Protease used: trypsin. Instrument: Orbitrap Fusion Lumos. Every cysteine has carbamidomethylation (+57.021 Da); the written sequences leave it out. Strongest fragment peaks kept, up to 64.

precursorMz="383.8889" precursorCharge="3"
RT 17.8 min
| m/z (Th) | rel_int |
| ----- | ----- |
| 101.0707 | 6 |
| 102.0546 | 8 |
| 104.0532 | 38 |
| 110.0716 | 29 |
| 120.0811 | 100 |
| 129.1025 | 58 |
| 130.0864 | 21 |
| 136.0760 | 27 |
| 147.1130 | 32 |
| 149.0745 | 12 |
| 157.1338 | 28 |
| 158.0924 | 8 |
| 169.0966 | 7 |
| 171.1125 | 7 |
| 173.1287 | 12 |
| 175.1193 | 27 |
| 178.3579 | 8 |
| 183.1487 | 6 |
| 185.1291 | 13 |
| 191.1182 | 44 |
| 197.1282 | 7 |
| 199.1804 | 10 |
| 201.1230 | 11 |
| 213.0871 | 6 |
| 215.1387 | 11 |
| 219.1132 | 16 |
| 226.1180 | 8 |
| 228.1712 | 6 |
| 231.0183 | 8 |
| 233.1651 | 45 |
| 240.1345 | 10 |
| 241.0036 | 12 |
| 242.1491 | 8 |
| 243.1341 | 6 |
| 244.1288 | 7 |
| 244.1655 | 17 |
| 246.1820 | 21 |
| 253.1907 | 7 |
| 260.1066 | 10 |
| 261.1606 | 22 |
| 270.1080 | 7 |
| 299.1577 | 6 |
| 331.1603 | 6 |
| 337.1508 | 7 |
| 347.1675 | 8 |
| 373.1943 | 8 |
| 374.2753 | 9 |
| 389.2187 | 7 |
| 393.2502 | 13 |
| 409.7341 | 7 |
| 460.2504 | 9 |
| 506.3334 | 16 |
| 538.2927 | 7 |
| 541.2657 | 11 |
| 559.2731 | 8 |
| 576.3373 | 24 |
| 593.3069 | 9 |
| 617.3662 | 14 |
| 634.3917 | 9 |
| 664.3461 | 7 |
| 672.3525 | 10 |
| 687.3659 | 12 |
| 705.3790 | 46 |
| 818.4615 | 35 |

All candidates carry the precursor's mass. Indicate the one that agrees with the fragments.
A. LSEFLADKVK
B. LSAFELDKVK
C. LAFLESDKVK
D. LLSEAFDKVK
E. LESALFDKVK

Result: C, LAFLESDKVK. Count the b and y ions that match: 4 for A, 4 for B, 8 for C, 3 for D and 4 for E.

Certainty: firm
Interpreted peaks:
y1 +K: 147.1130
y2 +V: 246.1820
y3 +K: 374.2753
y5 +SD: 576.3373
y6 +E: 705.3790
y7 +L: 818.4615
y7²⁺: 409.7341
b2 +LA: 185.1291
y1-H2O: 129.1025
y1-NH3: 130.0864
y2-H2O: 228.1712
y6-H2O: 687.3659
a2: 157.1338
internal SDK: 331.1603
Imm-E: 102.0546
Imm-F: 120.0811